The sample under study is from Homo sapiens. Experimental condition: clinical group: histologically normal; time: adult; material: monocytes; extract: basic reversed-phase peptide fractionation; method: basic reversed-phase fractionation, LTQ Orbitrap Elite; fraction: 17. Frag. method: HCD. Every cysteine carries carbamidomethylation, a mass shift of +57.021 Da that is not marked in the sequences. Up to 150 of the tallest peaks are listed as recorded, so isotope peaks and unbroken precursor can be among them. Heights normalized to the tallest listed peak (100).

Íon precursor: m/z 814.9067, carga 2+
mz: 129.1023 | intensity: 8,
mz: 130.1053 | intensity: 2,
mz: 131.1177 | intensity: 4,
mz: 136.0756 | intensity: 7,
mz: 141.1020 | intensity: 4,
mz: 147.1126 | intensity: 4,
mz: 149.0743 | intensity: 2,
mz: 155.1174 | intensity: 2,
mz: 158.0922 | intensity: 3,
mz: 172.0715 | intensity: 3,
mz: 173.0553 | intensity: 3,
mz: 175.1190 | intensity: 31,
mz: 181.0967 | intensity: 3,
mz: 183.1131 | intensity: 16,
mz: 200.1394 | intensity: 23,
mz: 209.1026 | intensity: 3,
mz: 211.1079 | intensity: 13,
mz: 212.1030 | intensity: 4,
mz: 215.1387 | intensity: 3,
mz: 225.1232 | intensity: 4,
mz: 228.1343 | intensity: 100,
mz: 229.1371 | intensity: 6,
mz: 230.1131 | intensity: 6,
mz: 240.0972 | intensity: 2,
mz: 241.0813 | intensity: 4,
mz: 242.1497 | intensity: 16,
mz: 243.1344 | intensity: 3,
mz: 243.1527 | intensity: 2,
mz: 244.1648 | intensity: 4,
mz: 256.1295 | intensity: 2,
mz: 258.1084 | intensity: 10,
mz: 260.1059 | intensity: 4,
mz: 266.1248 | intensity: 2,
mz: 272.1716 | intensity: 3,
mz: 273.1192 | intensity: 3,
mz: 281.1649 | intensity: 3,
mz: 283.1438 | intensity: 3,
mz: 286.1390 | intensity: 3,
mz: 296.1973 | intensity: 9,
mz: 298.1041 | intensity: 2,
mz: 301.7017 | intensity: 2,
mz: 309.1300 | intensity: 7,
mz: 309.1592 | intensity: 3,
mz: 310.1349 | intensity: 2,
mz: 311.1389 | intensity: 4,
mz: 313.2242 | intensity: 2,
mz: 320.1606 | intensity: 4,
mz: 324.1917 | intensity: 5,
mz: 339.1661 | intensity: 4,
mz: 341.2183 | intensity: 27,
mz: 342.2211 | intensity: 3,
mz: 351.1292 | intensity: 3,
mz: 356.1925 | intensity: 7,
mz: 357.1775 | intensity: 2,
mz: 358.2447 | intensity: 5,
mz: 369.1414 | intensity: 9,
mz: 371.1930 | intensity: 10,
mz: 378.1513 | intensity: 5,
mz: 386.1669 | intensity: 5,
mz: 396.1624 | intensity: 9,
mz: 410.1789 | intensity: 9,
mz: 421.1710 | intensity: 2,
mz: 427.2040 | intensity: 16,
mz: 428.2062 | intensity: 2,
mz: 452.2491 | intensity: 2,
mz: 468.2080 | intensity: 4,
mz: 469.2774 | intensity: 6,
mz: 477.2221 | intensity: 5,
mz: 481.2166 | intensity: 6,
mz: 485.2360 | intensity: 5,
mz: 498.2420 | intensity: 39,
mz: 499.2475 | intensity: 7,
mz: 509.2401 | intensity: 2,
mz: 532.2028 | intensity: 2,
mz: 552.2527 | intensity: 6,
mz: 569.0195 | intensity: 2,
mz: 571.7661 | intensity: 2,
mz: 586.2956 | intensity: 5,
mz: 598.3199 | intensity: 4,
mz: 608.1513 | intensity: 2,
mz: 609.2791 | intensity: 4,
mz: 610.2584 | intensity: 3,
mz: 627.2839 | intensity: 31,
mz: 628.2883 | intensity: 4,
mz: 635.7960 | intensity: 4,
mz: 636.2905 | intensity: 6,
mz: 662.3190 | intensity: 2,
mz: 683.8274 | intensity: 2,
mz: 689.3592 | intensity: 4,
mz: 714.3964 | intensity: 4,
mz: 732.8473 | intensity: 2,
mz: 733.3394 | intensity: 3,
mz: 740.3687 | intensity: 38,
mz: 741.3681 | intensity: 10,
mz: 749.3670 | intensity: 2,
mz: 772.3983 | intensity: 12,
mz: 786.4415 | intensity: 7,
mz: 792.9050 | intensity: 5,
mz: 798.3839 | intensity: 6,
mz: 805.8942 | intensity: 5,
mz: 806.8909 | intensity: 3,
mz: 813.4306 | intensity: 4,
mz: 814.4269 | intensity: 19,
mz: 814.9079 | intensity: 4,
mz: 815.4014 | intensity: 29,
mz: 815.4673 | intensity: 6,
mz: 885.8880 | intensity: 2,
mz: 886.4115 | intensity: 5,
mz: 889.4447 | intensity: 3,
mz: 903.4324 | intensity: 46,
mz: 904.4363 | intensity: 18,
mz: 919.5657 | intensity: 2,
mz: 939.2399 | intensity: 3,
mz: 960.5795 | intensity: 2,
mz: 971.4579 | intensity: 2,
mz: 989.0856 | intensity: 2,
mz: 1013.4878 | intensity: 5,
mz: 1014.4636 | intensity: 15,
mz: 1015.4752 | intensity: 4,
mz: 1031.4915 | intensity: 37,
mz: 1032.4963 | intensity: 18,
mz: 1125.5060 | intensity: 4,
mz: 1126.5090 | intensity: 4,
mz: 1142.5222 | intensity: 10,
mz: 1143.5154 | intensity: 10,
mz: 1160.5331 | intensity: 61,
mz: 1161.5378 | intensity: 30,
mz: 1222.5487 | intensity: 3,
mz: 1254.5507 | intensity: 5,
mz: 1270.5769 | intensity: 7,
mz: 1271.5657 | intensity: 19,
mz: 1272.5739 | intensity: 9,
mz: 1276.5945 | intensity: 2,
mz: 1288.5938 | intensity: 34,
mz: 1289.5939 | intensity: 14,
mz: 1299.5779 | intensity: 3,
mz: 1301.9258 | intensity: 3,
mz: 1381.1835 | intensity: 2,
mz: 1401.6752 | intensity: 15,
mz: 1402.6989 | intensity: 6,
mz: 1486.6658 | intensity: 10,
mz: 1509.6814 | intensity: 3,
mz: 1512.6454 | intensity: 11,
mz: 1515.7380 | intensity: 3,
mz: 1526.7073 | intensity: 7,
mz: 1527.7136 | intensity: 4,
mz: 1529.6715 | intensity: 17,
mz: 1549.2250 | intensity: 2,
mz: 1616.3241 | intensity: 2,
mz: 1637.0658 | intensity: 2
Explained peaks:
136.0756,imm. Y
158.0922,y1-NH3
175.1190,y1
200.1394,a2
209.1026,int. AH
211.1079,b2-NH3
215.1387,int. LE-CO
225.1232,int. LE-H2O
228.1343,b2
229.1371,b2+i
230.1131,int. QE-CO
240.0972,int. QE-H2O
242.1497,int. LQ
243.1344,int. LE
243.1527,int. LQ+i
258.1084,int. QE
273.1192,y2-NH3
313.2242,a3
324.1917,b3-NH3
341.2183,b3
342.2211,b3+i
356.1925,int. NLQ
371.1930,int. LQE
386.1669,int. QEQ
410.1789,y3-NH3
421.1710,int. EQY
427.2040,y3
428.2062,y3+i
452.2491,b4-NH3
469.2774,b4
481.2166,y4-NH3
485.2360,int. NLQE
498.2420,y4
499.2475,int. LQEQ
571.7661,y9-H2O(2+)
598.3199,b5
609.2791,y5-H2O
610.2584,y5-NH3
627.2839,y5
628.2883,y5+i
635.7960,y10-H2O(2+)
636.2905,y10-NH3(2+)
740.3687,y6
741.3681,y6+i
805.8942,precursor-H2O(2+)
814.9079,precursor(2+)
886.4115,y7-NH3
889.4447,b7
903.4324,y7
904.4363,y7+i
1013.4878,y8-H2O
1014.4636,y8-NH3
1015.4752,y8-NH3+i
1031.4915,y8
1032.4963,y8+i
1142.5222,y9-H2O
1143.5154,y9-NH3
1160.5331,y9
1161.5378,y9+i
1270.5769,y10-H2O
1271.5657,y10-NH3
1272.5739,y10-NH3+i
1288.5938,y10
1289.5939,y10+i
1401.6752,y11
Assignment: LNLQEQYLEAHDR, probability 99%
Formula: C70H109N21O24
Calculated monoisotopic mass: 1627.7954 Da
Matched intensity: 68%
Protein match: Nuclear autoantigenic sperm protein (NASP, P49321)
Protein positions: 569-581
Observed mass: 1627.799 Da